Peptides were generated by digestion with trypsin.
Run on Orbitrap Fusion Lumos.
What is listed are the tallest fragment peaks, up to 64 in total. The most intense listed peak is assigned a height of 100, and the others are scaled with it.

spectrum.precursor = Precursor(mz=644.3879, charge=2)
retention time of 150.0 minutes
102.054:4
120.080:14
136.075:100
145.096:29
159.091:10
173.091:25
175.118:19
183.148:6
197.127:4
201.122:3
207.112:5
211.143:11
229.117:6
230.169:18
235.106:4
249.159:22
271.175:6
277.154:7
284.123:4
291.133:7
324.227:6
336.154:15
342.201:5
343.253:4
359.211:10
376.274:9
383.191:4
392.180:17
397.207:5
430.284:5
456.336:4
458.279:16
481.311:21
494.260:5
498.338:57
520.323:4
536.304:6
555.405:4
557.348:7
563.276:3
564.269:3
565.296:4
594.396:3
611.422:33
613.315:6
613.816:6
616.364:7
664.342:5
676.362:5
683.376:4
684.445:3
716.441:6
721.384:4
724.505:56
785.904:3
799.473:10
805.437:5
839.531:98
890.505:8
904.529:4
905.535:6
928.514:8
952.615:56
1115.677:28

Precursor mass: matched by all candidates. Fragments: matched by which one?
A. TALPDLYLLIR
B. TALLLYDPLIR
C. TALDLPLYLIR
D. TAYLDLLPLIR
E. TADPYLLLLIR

D (TAYLDLLPLIR). Matched fragment ions of the b and y series: 4 for A, 4 for B, 3 for C, 10 for D and 3 for E.

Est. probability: 0.99
Peaks accounted for: 175.118 [y1], 498.338 [y4], 611.422 [y5], 724.505 [y6], 839.531 [y7], 952.615 [y8], 1115.677 [y9], 173.091 [b2], 336.154 [b3], 564.269 [b5], 271.175 [y2-NH3], 481.311 [y4-NH3], 594.396 [y5-NH3], 145.096 [a2], 183.148 [LP-CO internal], 201.122 [LD-CO internal], 207.112 [AY-CO internal], 211.143 [LP internal], 229.117 [LD internal], 235.106 [AY internal], 249.159 [YL-CO internal], 277.154 [YL internal], 324.227 [LLP internal], 342.201 [LDL internal], 392.180 [YLD internal], 136.075 [Y immonium]